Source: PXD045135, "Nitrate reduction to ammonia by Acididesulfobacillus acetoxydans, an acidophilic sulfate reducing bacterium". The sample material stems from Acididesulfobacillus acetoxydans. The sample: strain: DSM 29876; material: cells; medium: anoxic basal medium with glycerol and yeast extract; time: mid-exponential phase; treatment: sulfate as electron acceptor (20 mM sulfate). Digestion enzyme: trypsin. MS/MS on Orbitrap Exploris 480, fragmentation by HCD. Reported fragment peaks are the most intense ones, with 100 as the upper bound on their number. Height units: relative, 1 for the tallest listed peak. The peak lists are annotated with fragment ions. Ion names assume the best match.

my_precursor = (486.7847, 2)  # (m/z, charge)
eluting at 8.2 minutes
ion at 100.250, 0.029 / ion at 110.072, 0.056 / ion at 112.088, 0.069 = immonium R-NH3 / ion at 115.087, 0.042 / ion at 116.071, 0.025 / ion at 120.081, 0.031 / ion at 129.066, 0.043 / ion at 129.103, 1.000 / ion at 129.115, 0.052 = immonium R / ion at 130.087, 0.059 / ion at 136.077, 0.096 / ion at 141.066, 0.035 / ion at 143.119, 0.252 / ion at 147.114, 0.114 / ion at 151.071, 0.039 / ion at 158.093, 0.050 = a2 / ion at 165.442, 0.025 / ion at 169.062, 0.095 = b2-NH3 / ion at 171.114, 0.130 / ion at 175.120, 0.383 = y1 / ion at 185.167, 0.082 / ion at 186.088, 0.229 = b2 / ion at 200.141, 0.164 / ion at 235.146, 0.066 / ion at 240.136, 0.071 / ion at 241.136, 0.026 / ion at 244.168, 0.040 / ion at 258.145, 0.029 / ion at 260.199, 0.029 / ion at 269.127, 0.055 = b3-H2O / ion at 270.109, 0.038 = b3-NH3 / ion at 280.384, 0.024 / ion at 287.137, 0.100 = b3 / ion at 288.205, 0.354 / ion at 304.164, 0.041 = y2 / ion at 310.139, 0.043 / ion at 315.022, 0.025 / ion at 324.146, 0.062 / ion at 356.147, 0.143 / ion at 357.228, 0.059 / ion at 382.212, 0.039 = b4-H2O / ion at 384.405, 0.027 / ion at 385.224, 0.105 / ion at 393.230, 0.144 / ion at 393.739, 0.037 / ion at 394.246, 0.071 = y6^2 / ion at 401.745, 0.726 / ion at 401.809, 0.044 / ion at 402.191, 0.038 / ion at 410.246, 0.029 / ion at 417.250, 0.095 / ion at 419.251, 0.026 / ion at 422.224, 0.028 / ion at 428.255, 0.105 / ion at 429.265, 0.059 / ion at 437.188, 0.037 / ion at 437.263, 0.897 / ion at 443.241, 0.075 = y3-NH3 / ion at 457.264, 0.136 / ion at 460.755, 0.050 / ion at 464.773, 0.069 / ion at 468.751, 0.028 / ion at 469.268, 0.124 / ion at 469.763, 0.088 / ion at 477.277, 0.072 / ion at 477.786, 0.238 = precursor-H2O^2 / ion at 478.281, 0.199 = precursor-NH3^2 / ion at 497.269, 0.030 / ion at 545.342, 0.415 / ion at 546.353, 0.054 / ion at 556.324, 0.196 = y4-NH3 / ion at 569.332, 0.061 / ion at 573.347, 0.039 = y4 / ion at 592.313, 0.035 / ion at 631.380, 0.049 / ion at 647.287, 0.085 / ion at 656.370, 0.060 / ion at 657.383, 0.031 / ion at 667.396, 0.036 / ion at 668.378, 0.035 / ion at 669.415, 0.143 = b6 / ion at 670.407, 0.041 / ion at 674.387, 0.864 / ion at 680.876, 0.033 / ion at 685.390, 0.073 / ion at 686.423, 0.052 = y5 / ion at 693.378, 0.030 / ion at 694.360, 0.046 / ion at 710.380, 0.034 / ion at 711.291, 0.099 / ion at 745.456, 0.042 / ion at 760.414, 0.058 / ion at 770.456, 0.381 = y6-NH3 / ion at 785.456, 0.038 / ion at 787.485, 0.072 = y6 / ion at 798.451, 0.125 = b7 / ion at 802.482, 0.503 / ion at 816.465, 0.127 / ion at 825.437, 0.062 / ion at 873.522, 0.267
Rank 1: GQTILRER
ID confidence: 95%
Modifications: none | Formula: C40H73N15O13 | Monoisotopic mass: 971.5512 Da | Intensity explained: 23% | Backbone bonds with an ion: 5 of 7 | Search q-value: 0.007 | Observed mass: 971.555 Da | Residues whose order the peaks leave open: G1-Q2, L5-R6